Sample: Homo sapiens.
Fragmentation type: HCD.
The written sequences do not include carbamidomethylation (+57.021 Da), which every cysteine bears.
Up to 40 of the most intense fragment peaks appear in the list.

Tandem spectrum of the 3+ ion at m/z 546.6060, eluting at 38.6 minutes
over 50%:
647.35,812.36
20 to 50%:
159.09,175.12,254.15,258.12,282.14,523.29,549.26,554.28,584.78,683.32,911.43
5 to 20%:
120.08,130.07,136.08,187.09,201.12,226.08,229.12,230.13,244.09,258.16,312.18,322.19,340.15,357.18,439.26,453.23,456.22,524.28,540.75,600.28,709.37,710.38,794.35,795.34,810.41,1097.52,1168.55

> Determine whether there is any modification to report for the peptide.
No, none.

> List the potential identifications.
QDLLAWVEENQHR
Estimated confidence: 99%

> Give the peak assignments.
812.36 [y6+] | 911.43 [y7+] | 683.32 [y5+] | 159.09 [imm. W] | 258.12 [int. AW] | 554.28 [y4+] | 523.29 [b5-H2O+] | 175.12 [y1+] | 584.78 [y9++] | 549.26 [y8++] | 456.22 [y7++] | 540.75 [y8-NH3++] | 709.37 [b6-H2O+] | 795.34 [y6-NH3+] | 201.12 [int. DL-CO] | 794.35 [y6-H2O+] | 244.09 [b2+] | 1097.52 [y8+] | 312.18 [y2+] | 230.13 [int. AW-CO] | 229.12 [int. DL] | 340.15 [b3-NH3+] | 357.18 [b3+] | 1168.55 [y9+] | 226.08 [b2-H2O+] | 453.23 [b4-NH3+]

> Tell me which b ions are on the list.
b2 and b3.